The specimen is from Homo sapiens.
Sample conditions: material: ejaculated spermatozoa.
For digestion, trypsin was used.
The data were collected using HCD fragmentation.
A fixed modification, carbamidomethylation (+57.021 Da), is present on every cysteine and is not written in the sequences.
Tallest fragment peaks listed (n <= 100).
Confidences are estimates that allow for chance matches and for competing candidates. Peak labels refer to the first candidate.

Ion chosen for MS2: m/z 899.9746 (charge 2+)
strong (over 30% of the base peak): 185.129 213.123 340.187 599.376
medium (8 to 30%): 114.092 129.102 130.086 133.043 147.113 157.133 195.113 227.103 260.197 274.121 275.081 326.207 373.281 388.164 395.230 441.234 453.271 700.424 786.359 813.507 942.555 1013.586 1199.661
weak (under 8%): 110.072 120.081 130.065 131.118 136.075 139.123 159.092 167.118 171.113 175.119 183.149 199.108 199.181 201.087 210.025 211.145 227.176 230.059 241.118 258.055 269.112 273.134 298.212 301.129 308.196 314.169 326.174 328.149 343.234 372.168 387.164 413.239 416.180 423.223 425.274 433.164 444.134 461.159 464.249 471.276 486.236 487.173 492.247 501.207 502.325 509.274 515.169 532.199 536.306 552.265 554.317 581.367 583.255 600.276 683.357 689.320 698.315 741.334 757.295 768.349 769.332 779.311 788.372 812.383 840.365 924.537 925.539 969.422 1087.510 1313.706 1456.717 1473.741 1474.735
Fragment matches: [(147.113, "y(1) +K"), (260.197, "y(2) +L"), (373.281, "y(3) +L"), (502.325, "y(4) +E"), (599.376, "y(5) +P"), (700.424, "y(6) +T"), (813.507, "y(7) +L"), (942.555, "y(8) +E"), (1013.586, "y(9) +A"), (1199.661, "y(10) +W"), (1313.706, "y(11) +N"), (1473.741, "y(12) +C"), (213.123, "b(2) +(+42.01)-VA"), (326.207, "b(3) +L"), (486.236, "b(4) +C"), (600.276, "b(5) +N"), (786.359, "b(6) +W"), (129.102, "y(1)-H2O"), (130.086, "y(1)-NH3"), (581.367, "y(5)-H2O"), (924.537, "y(8)-H2O"), (1456.717, "y(12)-NH3"), (195.113, "b(2)-H2O"), (308.196, "b(3)-H2O"), (583.255, "b(5)-NH3"), (768.349, "b(6)-H2O"), (769.332, "b(6)-NH3"), (840.365, "b(7)-NH3"), (969.422, "b(8)-NH3"), (114.092, "a(1)"), (185.129, "a(2)"), (298.212, "a(3)"), (171.113, "int TP-CO"), (199.108, "int TP"), (199.181, "int LL-CO"), (201.087, "int AE"), (227.103, "int PE"), (227.176, "int LL"), (273.134, "int NW-CO"), (274.121, "int LC"), (275.081, "int CN"), (301.129, "int NW"), (314.169, "int AEL"), (328.149, "int TPE"), (340.187, "int PEL"), (372.168, "int NWA"), (387.164, "int WAE"), (388.164, "int LCN"), (441.234, "int ELTP"), (453.271, "int PELL"), (461.159, "int CNW"), (501.207, "int NWAE"), (532.199, "int CNWA"), (133.043, "imm C(cam)"), (159.092, "imm W"), (925.539, "y(8)-H2O isotope"), (1474.735, "y(12) isotope")]
Interpretation: (+42.01)-VALCNWAELTPELLK (near certain)
PTMs: acetylation on the N-terminus
Formula: C82H131N19O24S
Calculated monoisotopic mass: 1797.9335 Da
Precursor error: +0.6 ppm
Bond coverage: 13 of 14
From protein: Ropporin-1B (ROPN1B, Q9BZX4)
Species: Homo sapiens
Observed mass: 1797.935 Da
Residues whose order the peaks leave open: V1-A2